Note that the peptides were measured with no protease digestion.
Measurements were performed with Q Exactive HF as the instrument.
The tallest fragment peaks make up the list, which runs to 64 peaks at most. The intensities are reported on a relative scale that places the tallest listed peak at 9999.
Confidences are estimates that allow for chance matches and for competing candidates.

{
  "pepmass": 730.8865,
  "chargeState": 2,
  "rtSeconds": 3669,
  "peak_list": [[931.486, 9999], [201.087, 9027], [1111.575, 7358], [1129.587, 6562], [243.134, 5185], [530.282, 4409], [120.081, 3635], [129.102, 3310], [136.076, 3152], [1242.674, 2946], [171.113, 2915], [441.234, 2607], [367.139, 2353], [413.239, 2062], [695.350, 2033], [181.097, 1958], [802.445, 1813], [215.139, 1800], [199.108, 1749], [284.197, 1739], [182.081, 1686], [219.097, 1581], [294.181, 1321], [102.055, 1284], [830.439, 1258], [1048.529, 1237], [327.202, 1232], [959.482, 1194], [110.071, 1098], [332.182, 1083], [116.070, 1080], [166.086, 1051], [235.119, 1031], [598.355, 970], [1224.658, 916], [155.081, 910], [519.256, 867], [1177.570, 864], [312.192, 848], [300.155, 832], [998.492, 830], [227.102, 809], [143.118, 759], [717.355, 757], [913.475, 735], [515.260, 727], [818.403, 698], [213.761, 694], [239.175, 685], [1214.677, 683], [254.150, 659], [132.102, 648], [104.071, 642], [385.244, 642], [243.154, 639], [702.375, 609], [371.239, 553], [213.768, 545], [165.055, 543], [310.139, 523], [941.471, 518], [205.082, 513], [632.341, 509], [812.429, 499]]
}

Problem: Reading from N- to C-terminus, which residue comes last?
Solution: Alanine, A.

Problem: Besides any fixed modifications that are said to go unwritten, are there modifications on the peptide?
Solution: None.

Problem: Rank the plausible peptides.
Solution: IGLEGKGFEPTLEA (confidence 99%)

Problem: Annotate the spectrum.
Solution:
immonium E: 102.055
immonium F: 120.081
a2: 143.118
b2: 171.113
PT-H2O internal: 181.097
PT internal: 199.108
y2-H2O: 201.087
TL internal: 215.139
y2: 219.097
EP internal: 227.102
LE internal: 243.134
b3: 284.197
PTL-H2O internal: 294.181
GLE internal: 300.155
PTL internal: 312.192
y3: 332.182
a4: 385.244
b4: 413.239
EPTL internal: 441.234
y5: 530.282
b6: 598.355
b8: 802.445
b9-H2O: 913.475
b9: 931.486
y10: 1048.529
b11-H2O: 1111.575
b11: 1129.587
y11: 1177.570
a12: 1214.677
b12-H2O: 1224.658
b12: 1242.674